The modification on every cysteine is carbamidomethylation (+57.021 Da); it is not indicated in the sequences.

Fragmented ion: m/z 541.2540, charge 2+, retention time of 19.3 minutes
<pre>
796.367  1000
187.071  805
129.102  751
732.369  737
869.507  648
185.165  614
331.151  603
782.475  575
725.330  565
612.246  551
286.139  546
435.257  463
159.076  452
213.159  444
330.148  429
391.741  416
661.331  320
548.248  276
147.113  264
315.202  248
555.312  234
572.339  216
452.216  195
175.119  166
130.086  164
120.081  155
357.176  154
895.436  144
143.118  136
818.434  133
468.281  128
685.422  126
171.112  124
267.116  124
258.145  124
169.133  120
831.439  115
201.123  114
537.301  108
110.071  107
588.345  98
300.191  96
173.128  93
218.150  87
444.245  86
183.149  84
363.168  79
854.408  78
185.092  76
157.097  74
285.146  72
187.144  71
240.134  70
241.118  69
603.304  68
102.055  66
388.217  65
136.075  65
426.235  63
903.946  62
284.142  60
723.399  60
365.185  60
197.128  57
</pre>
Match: DAVALCSM(+15.99)AK
Chance of being right: 99%
Molecular formula: C43H76N12O16S2 | Calculated mass: 1080.4944 Da | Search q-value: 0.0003 | Source protein: Isobutyryl-CoA dehydrogenase, mitochondrial (ACAD8, Q9UKU7) | Residues the ladder does not order: D1-A2
Ion assignments: y1-H2O (129.102), y1-NH3 (130.086), y1 (147.113), a2 (159.076), b2 (187.071), y2-NH3 (201.123), y2 (218.150), a3 (258.145), b3 (286.139), b4 (357.176), y6 2+ (363.168), y3 (365.185), y4-CH4SO (388.217), y4 (452.216), y5-CH4SO (548.248), y5 (612.246), y6-CH4SO (661.331), y6 (725.330), y7-CH4SO (732.369), y7 (796.367), y8-CH4SO (831.439), y8 (895.436)

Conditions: The sample was prepared from Homo sapiens. Sample conditions: material: right atrium biopsy; clinical group: mitral valve regurgitation; fraction: 3. Protein digestion was performed with trypsin. The fragmentation method was HCD, and the measurements were made on Q Exactive.